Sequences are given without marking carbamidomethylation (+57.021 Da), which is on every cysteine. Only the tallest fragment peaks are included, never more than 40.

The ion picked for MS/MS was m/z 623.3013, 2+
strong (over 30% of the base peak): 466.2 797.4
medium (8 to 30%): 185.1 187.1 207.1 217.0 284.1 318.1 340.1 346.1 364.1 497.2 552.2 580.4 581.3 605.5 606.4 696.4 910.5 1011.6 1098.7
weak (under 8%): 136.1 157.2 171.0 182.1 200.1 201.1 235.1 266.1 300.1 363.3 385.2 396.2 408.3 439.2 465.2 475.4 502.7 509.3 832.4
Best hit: FSTLTDDPSPR(+10)
Confidence: 99%
PTMs: a heavy SILAC label on R11
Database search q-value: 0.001
Species: Homo sapiens
Precursor neutral mass: 1244.588 Da
Order taken from the database: P8-P10
Marked peaks: {"185.1": "y1+", "466.2": "y4+", "581.3": "y5+", "696.4": "y6+", "797.4": "y7+", "910.5": "y8+", "1011.6": "y9+", "1098.7": "y10+", "235.1": "b2+", "217.0": "b2-H2O+", "318.1": "b3-H2O+", "207.1": "a2+"}

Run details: Sample species: Homo sapiens. Conditions of this sample: strain: HEK293 Flp-In T-REx; material: whole cell lysate; medium: SILAC DMEM high glucose with 10% dialyzed FBS; time: 72 h after siRNA transfection; silac mix: TRABD siRNA versus non-targeting siRNA. Proteolytic enzyme: trypsin. Spectra were recorded on Orbitrap Ascend using HCD fragmentation. Fragment masses are of low resolution, good to about 0.5 m/z.